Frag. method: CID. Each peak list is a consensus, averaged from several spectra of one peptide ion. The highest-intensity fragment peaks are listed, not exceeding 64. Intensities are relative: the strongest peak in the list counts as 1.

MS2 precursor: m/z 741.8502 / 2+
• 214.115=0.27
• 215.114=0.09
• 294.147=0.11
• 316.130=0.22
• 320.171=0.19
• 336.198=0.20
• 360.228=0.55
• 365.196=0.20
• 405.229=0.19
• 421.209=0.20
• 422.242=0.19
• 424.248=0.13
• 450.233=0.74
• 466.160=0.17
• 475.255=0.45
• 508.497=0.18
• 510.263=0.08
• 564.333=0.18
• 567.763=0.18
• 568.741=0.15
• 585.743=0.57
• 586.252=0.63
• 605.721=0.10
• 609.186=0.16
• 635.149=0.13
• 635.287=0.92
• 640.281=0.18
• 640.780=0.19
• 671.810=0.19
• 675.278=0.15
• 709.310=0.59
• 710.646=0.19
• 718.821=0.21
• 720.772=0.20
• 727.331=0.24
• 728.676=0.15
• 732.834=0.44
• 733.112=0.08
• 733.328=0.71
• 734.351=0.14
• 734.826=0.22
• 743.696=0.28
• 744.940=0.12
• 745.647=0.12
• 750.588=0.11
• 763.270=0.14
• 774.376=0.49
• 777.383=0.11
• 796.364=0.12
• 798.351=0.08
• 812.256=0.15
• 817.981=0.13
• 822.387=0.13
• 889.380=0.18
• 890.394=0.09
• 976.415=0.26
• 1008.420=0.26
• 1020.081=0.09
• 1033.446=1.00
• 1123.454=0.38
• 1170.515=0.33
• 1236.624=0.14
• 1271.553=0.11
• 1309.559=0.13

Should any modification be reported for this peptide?
Yes. To report: deamidation on N11.

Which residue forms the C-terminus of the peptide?
R, arginine.

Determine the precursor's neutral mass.
1481.686 Da, which is the difference m/z − 1.00728 multiplied by 2.

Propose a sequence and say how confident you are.
NVVHGSDSPDN(deam)GKR
Probability: 99%
Alternative assignments: none

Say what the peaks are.
214.12: b2, 294.15: int. VHG, 336.20: int. VVH, 360.23: y3, 422.24: a4, 450.23: b4, 475.26: y4, 585.74: y11++, 586.25: y11++ 13C, 635.29: y12++, 709.31: b7, 732.83: parent-H2O++, 733.33: parent-NH3++, 774.38: y7, 796.36: b8, 889.38: y8, 890.39: y8 13C, 976.42: y9, 1008.42: b10, 1033.45: y10, 1123.45: b11, 1170.52: y11

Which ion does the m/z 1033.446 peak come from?
The peak at m/z 1033.446 comes from y10, that is, the last 10 residues (GSDSPDNGKR), charge 1+.